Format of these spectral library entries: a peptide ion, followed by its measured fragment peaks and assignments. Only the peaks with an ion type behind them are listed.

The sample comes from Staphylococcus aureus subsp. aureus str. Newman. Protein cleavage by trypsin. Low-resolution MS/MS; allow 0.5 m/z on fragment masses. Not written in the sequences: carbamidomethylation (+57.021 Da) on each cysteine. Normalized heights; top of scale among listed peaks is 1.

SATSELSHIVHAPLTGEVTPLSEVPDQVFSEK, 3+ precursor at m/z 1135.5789
617.8 / 0.12 <b12++>
666.1 / 0.10 <b13++>
720.5 / 0.08 <y6-NH3+>
738.3 / 0.26 <y13++>
813.5 / 0.12 <b8+>
852.6 / 0.15 <y7+>
865.9 / 0.40 <b17++>
915.8 / 0.86 <b18++>
949.5 / 0.83 <y8+>
950.6 / 0.45 <y8+ 13C>
957.4 / 0.96 <b19-H2O++>
966.4 / 0.78 <b19++>
1015.0 / 0.13 <b20++ or b29+++>
1025.6 / 0.15 <b10+>
1026.5 / 0.11 <b10+ 13C>
1048.7 / 0.17 <y9+>
1086.8 / 0.27 <y20++>
1105.8 / 0.17 <b22-H2O++>
1115.0 / 0.47 <b22++>
1122.5 / 0.10 <y21++>
1162.7 / 0.09 <b11+>
1177.6 / 0.08 <y10+>
1179.1 / 0.33 <b23++>
1233.8 / 0.45 <b12+>
1234.8 / 0.31 <b12+ 13C>
1264.8 / 0.26 <y11+>
1334.7 / 0.19 <b26++>
1475.0 / 1.00 <y13+>
1475.9 / 0.85 <y13+ 13C>
1575.8 / 0.18 <y14+>
Estimated probability: 0.99